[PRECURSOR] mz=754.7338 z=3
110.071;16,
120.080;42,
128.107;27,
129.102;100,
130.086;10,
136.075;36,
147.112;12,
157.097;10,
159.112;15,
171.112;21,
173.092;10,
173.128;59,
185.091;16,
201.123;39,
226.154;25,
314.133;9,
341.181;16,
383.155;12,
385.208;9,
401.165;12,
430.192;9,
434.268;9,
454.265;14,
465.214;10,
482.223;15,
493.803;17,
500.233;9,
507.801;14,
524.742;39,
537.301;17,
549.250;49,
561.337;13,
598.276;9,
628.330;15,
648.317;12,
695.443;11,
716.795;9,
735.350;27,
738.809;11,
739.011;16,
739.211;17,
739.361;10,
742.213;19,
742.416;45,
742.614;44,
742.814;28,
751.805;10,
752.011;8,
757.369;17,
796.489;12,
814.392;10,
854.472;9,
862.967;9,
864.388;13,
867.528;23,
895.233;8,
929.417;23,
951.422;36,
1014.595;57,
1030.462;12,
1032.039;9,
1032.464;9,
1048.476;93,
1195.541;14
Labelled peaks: 120.080: imm. F, 173.128: a2, 201.123: b2, 314.133: PSE internal, 341.181: PKD internal, 401.165: PSES internal, 430.192: KEGD internal, 454.265: PKDI internal, 500.233: PSESV internal, 524.742: y10^2, 549.250: y5, 598.276: y11^2, 628.330: PSESVK internal, 648.317: y6, 695.443: PKDIKL internal, 735.350: y7, 864.388: y8, 951.422: y9, 1030.462: y10-H2O, 1048.476: y10, 1195.541: y11
Best candidate: VTPKDIKLTAFPSESVKEGDT
Probability correct: 0.90
Error: +0.2 ppm
Bonds covered: 8 of 20
Protein match: Vascular cell adhesion protein 1 (VCAM1, P19320)
Position in protein: 598-618
Measured neutral mass: 2261.180 Da

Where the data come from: The material is from Homo sapiens. Sample conditions: material: tumor tissue; clinical group: clear cell renal cell carcinoma; extract: HLA class II peptides (Tü39 and L243 immunoprecipitation). Protease treatment was omitted before the peptides were measured. Acquired on LTQ Orbitrap with HCD.